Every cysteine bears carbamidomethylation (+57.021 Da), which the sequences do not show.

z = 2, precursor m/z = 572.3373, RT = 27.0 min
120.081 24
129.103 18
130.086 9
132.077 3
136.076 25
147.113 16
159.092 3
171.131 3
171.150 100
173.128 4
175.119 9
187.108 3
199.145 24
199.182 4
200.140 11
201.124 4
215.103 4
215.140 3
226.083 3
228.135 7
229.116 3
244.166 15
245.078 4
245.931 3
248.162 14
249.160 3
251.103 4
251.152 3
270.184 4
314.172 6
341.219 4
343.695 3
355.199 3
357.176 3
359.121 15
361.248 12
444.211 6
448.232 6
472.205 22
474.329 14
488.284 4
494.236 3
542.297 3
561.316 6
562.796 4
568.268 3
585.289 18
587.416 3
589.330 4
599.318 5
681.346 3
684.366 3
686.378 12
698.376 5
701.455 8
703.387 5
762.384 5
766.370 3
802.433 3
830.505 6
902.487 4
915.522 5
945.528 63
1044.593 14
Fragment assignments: y1 +K (147.113), y2 +T (248.162), y3 +I (361.248), y4 +L (474.329), y5 +I (587.416), y6 +N (701.455), y7 +E (830.505), y8 +D (945.528), y9 +V (1044.593), b2 +VV (199.145), b3 +D (314.172), y1-H2O (129.103), y1-NH3 (130.086), a2 (171.150), int VD-CO (187.108), int NI-CO (200.140), int VD (215.103), int IT (215.140), int NI (228.135), int DE (245.078), int NIL (341.219), int ENI (357.176), int DEN (359.121), int DENI (472.205)
Matches:
  VVDENILITK 99%
PTMs: none
Monoisotopic mass: 1142.6547 Da
Error: +4.7 ppm
Cleavages seen: 9 of 9
Observed mass: 1142.660 Da
Looks chimeric with: GVLLYGPPGSGK, charge 2, m/z 572.82; its peaks: b3 (270.184), y6 (542.297), y7 (599.318), y8 (762.384)

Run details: Conditions of this sample: organism: Plasmodium falciparum; strain: NF54; extract: streptavidin pull-down of biotinylated proteins; method: nanoLC-MS/MS Orbitrap Exploris 480 DDA positive mode. Digestion of the proteins employed trypsin. Precursor fragmentation: HCD.